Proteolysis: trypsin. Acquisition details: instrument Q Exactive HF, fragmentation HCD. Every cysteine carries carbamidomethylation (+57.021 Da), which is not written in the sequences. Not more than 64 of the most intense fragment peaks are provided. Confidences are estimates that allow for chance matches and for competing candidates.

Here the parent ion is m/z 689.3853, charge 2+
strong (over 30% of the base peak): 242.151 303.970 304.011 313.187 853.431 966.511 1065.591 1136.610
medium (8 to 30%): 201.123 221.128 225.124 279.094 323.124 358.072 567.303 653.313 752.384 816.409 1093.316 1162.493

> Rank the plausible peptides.
1. IQAVITVLDYDK	very high

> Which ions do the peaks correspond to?
653.31 -> y5; 752.38 -> y6 +V; 853.43 -> y7 +T; 966.51 -> y8 +I; 1065.59 -> y9 +V; 1136.61 -> y10 +A; 242.15 -> b2 +IQ; 313.19 -> b3 +A; 225.12 -> b2-17; 201.12 -> internal-TV

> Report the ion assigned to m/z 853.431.
m/z 853.431 corresponds to y7, i.e. the last 7 residues (TVLDYDK), charge 1+.

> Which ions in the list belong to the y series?
y5, y6, y7, y8, y9 and y10.